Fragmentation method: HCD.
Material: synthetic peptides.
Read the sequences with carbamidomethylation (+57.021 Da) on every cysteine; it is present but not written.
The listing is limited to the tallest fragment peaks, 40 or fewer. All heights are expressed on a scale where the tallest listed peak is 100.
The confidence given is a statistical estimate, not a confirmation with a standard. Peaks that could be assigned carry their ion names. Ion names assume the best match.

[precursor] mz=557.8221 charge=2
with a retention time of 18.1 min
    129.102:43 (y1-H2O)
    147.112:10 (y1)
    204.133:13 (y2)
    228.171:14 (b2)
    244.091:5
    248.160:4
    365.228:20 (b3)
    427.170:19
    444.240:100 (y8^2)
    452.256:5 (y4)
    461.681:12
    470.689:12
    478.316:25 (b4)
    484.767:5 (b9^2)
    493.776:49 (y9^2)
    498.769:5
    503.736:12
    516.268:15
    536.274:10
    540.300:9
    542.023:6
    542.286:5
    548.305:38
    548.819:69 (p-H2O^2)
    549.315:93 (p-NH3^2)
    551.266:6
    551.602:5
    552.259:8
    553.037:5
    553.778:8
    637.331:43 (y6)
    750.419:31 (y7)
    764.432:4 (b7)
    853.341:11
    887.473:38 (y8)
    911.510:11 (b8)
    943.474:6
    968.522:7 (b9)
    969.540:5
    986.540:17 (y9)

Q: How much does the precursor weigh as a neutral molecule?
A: By the relation M = (m/z − 1.00728) × 2, M is 1113.630 Da.

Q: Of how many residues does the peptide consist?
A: Length: 10 residues.

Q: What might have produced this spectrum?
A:
* KVHIGQTFGK, 0.99